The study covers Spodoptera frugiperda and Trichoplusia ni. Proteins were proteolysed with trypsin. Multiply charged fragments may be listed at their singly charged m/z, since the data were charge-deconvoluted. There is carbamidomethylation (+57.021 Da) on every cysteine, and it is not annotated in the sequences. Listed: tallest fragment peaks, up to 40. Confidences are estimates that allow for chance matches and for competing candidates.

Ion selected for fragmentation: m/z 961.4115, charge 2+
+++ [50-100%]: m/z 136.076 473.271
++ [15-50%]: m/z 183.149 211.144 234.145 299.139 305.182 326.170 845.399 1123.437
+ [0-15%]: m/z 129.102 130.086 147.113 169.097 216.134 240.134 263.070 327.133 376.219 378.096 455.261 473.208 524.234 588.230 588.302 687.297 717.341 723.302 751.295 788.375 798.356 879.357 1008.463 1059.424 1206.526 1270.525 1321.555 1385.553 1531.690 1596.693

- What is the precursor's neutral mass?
  Taking the proton mass 1.00728 off the m/z and then multiplying by 2 gives 1920.808 Da.

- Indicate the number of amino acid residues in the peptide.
  The peptide is 17 residues long.

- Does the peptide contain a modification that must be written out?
  The answer is yes: oxidation on M6.

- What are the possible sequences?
  YYPLDM(+15.99)DYGAEDPAASK 99%

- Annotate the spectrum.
  147.113: y1
234.145: y2
305.182: y3
376.219: y4
473.271: y5
588.302: y6
717.341: y7
788.375: y8
845.399: y9
1008.463: y10
1270.525: y12
1385.553: y13
798.356: y15 2+
327.133: b2
129.102: y1-H2O
130.086: y1-NH3
216.134: y2-H2O
455.261: y5-H2O
1206.526: y12-CH4SO
1321.555: y13-CH4SO
1531.690: y15-CH4SO
299.139: a2
169.097: PA internal
183.149: PL-CO internal
211.144: PL internal
240.134: PAA internal
263.070: DM(+15.99) internal
326.170: PLD internal
378.096: DM(+15.99)D internal
473.208: PLDM(+15.99) internal
588.230: PLDM(+15.99)D internal
751.295: PLDM(+15.99)DY internal
136.076: imm Y